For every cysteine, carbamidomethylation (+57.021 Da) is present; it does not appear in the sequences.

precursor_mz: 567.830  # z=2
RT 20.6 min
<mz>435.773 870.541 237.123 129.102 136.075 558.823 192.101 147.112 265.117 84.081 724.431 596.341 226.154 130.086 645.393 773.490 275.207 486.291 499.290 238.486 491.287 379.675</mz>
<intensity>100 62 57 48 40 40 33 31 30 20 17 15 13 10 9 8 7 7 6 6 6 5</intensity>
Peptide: YTPKEQLKK, probability 99%
Elemental formula: C52H87N13O15 | Share of listed intensity explained: 90% | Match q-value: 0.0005 | Order taken from the database: E5-L7
Annotation:
147.112: y1
275.207: y2
645.393: y5
773.490: y6
870.541: y7
435.773: y7^2+
486.291: y8^2+
265.117: b2
129.102: y1-18
130.086: y1-17
237.123: a2
558.823: p-18^2+
226.154: PK internal
596.341: PKEQL internal
724.431: PKEQLK internal
84.081: Imm-K-17
136.075: Imm-Y

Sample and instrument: The study's record names Homo sapiens and Mus musculus. Enzyme used for proteolysis: trypsin. Spectra from Q Exactive.